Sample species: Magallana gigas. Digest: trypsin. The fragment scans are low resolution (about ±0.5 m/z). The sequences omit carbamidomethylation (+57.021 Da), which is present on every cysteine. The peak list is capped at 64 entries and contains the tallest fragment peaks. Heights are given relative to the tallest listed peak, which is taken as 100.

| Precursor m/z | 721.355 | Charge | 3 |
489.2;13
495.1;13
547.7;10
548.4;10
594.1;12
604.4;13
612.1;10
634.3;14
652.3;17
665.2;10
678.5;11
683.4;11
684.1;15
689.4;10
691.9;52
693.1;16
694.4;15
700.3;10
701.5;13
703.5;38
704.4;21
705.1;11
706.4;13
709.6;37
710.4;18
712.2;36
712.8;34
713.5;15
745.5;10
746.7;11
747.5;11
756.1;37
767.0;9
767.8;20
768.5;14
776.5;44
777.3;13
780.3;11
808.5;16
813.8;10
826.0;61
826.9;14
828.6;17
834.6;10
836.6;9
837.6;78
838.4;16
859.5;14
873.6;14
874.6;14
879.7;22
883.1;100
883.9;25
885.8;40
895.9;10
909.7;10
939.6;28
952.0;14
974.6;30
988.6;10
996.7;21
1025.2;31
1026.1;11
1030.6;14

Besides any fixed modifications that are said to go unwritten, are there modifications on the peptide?
No.

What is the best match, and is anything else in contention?
* LGNLNVQTDLSDDEKSQASK [0.99]

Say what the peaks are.
ion	m/z
y10(2+)	547.7
y11(2+)	604.4
y13(2+)	712.2
y14(2+)	776.5
y15(2+)	826.0
y16(2+)	883.1
y17(2+)	939.6
y18(2+)	996.7
y19(2+)	1025.2